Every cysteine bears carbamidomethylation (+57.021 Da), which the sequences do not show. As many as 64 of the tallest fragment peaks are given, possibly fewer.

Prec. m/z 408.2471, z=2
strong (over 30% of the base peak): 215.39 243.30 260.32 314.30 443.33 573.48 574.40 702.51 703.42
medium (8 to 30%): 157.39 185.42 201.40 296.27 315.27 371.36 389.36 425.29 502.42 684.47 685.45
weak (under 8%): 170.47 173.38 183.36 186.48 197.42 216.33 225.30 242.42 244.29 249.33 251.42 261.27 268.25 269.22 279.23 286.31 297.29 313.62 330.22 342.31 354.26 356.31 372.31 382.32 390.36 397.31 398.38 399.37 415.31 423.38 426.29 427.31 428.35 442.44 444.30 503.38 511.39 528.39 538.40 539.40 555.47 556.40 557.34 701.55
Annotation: 260.32 = y2, 389.36 = y3, 502.42 = y4, 573.48 = y5, 702.51 = y6, 243.30 = b2, 314.30 = b3, 427.31 = b4, 371.36 = y3-H2O, 684.47 = y6-H2O, 296.27 = b3-H2O, 538.40 = b5-H2O, 215.39 = a2, 528.39 = a5, 390.36 = y3 isotope, 428.35 = b4 isotope, 503.38 = y4 isotope, 539.40 = b5-H2O isotope, 574.40 = y5 isotope, 703.42 = y6 isotope
Ranked matches:
  LEALEIK - 0.50
  LEAIEIK - 0.50
I/L variants: identical fragment masses.
Observed mass: 814.480 Da

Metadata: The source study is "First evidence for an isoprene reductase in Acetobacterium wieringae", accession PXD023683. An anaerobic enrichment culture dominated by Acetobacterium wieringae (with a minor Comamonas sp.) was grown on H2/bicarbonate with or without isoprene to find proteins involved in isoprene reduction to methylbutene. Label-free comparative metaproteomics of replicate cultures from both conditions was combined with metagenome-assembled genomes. Conditions of this sample: organism: enrichment culture (Acetobacterium wieringae and Comamonas sp.); material: cells; medium: H2/bicarbonate minimal medium; treatment: isoprene; time: 10 days. Protein digestion was performed with trypsin. Instrument used: Orbitrap Fusion Lumos. Fragmentation used: HCD. Low-resolution MS/MS; allow 0.5 m/z on fragment masses.